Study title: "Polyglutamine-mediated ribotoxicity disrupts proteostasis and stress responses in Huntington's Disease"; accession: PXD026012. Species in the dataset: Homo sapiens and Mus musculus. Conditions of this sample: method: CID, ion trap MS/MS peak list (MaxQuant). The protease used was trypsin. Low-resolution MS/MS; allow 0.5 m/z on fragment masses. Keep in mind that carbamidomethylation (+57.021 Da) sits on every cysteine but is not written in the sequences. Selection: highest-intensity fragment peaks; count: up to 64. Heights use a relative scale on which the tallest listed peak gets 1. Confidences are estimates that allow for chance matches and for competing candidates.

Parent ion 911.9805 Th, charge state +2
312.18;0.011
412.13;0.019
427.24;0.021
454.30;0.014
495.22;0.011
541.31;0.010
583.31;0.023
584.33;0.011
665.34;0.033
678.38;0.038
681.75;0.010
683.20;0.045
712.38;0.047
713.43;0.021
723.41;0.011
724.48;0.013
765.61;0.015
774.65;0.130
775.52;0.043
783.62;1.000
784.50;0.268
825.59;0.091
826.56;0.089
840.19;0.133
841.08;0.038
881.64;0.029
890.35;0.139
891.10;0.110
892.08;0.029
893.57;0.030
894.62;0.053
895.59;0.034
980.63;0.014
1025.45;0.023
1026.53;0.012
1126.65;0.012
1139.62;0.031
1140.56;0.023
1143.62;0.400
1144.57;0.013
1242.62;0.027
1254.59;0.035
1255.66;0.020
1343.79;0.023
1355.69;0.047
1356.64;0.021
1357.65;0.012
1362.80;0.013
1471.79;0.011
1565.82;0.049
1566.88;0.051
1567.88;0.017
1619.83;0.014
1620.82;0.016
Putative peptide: (carb)-TIPLTDNTVIEEHLGK
Posterior probability: 85%
Mods: carbamylation on the N-terminus | Mass error: -0.4 ppm | Matched intensity: 53% | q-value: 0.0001 | Protein: Ribosomal protein uL30-like (RPL7L1, Q6DKI1) | Residues: 173-188 | Protein's organism: Homo sapiens | Measured neutral mass: 1821.946 Da | Order not shown by the fragments: P3-L4, T8-V9, H13-L14, G15-K16
Peak assignments:
ion	m/z
y4+	454.30
y5+	583.31
y6+	712.38
y7+	825.59
y9+	1025.45
y10+	1139.62
y11+	1254.59
y12+	1355.69
y12++	678.38
y14+	1565.82
y14++	783.62
y15++	840.19
b14+	1619.83
y14-H2O++	774.65
y5+ 13C	584.33
y6+ 13C	713.43
y9+ 13C	1026.53
y10+ 13C	1140.56
y11+ 13C	1255.66
y12+ 13C	1356.64
y14+ 13C	1566.88
b14+ 13C	1620.82